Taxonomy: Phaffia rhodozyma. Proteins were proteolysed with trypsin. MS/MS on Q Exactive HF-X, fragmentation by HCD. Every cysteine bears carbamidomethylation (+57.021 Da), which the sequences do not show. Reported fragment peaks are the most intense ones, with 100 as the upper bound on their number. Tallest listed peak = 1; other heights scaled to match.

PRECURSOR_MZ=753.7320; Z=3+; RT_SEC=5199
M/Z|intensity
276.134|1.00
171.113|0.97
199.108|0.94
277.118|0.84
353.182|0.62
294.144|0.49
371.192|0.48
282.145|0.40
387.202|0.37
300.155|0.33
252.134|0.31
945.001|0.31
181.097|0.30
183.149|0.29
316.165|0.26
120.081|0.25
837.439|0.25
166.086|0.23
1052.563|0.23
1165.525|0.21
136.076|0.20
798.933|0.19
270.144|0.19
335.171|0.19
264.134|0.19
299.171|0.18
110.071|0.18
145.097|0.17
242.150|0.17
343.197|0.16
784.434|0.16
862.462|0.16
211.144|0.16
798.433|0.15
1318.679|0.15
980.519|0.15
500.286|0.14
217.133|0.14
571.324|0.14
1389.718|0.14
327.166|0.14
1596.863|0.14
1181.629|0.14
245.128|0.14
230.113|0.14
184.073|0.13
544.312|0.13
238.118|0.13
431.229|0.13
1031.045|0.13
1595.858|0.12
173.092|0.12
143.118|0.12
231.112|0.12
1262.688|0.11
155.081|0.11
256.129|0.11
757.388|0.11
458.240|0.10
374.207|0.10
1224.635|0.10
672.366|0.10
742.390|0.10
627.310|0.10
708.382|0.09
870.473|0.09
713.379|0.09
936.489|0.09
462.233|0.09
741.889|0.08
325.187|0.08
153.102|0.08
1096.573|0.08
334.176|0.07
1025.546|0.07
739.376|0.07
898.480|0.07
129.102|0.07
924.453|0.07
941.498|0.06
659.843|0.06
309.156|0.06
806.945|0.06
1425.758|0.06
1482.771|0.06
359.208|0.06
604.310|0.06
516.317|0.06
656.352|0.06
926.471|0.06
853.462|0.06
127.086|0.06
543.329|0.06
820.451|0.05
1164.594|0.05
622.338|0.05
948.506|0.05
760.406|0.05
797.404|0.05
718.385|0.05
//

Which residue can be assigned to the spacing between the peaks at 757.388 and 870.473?
The step is 113.085; leucine or isoleucine (L/I) has residue mass 113.084 and matches it.

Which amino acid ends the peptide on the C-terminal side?
It is phenylalanine (F).

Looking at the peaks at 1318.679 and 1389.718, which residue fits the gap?
Peak-to-peak difference 71.039; matches alanine (A), residue mass 71.037.

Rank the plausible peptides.
TPTAPFAAIAHESKPIYGIQF 0.99

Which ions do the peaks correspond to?
110.071: immonium H | 120.081: immonium F | 136.076: immonium Y | 145.097: int(TA-CO) | 155.081: int(TA-H2O) | 166.086: y1 | 171.113: a2 | 173.092: int(TA) | 181.097: b2-H2O | 183.149: int(PI-CO) | 199.108: b2 | 211.144: int(PI) | 217.133: int(PF-CO) | 242.150: int(IQ) | 245.128: int(PF) | 252.134: int(PTA-H2O) | 270.144: int(PTA) | 276.134: y2-H2O | 277.118: y2-NH3 | 282.145: b3-H2O | 294.144: y2 | 299.171: int(GIQ) | 300.155: b3 | 316.165: int(APF) | 334.176: int(IYG) | 343.197: a4 | 353.182: b4-H2O | 371.192: b4 | 374.207: int(PIY) | 387.202: int(APFA) | 431.229: int(PIYG) | 462.233: int(YGIQ) | 500.286: int(PFAAI) | 544.312: int(PIYGI) | 571.324: int(PFAAIA) | 604.310: b12^2 | 627.310: y5 | 659.843: y11^2 | 672.366: int(PIYGIQ) | 739.376: b8-H2O | 757.388: b8 | 760.406: b15^2 | 870.473: b9 | 898.480: b17^2 | 936.489: y17-NH3^2 | 945.001: y17^2 | 980.519: y18^2 | 1031.045: y19^2 | 1164.594: y10-NH3 | 1181.629: y10 | 1318.679: y11 | 1389.718: y12

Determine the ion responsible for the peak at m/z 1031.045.
m/z 1031.045 represents y19^2, namely the last 19 residues (TAPFAAIAHESKPIYGIQF), charge 2+.

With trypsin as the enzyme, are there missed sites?
No missed cleavages.